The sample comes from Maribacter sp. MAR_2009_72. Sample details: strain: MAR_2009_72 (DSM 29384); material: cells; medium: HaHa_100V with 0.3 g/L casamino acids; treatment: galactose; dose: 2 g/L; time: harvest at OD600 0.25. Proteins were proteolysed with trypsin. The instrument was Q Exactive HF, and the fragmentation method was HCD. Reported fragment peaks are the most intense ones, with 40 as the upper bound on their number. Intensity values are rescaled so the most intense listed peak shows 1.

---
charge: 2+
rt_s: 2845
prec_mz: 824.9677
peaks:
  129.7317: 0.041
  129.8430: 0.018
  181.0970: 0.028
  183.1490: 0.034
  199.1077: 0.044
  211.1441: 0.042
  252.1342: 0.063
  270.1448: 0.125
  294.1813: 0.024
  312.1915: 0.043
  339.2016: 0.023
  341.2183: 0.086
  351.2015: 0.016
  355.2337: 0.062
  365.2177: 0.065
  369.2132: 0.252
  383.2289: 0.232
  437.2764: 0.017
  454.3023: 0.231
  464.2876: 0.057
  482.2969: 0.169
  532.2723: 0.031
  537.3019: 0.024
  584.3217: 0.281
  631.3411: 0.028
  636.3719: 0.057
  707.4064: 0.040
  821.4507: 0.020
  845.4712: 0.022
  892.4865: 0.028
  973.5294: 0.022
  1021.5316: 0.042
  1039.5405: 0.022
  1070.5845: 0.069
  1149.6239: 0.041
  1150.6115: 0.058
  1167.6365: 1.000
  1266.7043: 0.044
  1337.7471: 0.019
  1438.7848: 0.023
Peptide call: LPTAVPPQTLVANAEK 99%
PTMs: none
Formula: C74H125N19O23
Error: +0.8 ppm
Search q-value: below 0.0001
Precursor neutral mass: 1647.921 Da
Residues whose order the peaks leave open: L1-P2, T9-L10, A12-K16
Fragment matches: 181.0970 = internal PT-18 | 183.1490 = a2 | 199.1077 = internal PT | 211.1441 = b2 | 252.1342 = internal PTA-18 | 270.1448 = internal PTA | 294.1813 = b3-18 | 312.1915 = b3 | 355.2337 = a4 | 365.2177 = b4-18 | 369.2132 = internal PTAV | 383.2289 = b4 | 454.3023 = a5 | 464.2876 = b5-18 | 482.2969 = b5 | 532.2723 = y5 | 537.3019 = internal PPQTL | 584.3217 = y11^2 | 631.3411 = y6 | 636.3719 = internal PPQTLV | 845.4712 = y8 | 973.5294 = y9 | 1070.5845 = y10 | 1149.6239 = y11-18 | 1150.6115 = y11-17 | 1167.6365 = y11 | 1266.7043 = y12 | 1337.7471 = y13 | 1438.7848 = y14